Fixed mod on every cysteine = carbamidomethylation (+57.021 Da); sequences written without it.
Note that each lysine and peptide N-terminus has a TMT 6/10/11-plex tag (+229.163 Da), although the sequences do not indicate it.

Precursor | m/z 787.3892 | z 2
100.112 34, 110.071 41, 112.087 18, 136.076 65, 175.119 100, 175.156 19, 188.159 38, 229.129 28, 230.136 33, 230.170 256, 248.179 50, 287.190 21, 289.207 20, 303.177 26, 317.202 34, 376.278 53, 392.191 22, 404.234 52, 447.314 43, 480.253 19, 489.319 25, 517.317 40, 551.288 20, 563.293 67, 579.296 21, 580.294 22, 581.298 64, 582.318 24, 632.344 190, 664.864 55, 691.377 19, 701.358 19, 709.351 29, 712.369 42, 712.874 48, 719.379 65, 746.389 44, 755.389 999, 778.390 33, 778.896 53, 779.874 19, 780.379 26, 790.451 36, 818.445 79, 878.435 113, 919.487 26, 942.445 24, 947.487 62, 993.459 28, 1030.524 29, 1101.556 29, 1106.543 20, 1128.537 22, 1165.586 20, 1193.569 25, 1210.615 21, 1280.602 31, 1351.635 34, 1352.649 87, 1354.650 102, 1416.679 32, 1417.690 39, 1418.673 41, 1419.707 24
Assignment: SSLDSVEM[Oxidation]AYAR - firm
Modified residues: oxidation on M8; Calculated monoisotopic mass: 1572.7657 Da; Share of listed intensity explained: 66%; Cleavages seen: 9 of 11; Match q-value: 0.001; Observed mass: 1572.764 Da; Order not fixed by the main ion series: A9-A11
Labelled peaks:
175.119  y1
480.253  y4
317.202  b1
404.234  b2
517.317  b3
632.344  b4
719.379  b5
818.445  b6
947.487  b7
229.129  y2-NH3
392.191  y3-NH3
563.293  y5-CH4SO
878.435  y8-CH4SO
993.459  y9-CH4SO
1106.543  y10-CH4SO
1030.524  b8-CH4SO
1101.556  b9-CH4SO
289.207  a1
489.319  a3
691.377  a5
790.451  a6
919.487  a7
755.389  parent-CH4SO²⁺
778.390  parent-H2O²⁺
112.087  imm(R-NH3)
136.076  imm(Y)
230.170  whole tag
778.896  parent-H2O²⁺ M+1

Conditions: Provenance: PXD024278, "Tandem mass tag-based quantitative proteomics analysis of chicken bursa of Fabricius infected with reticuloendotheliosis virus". Sample organism: Gallus gallus. Experimental condition: strain: specific-pathogen-free chicken; material: bursa of Fabricius; fraction: 8. The protease used was trypsin. Precursors were fragmented using HCD; instrument: Q Exactive Plus.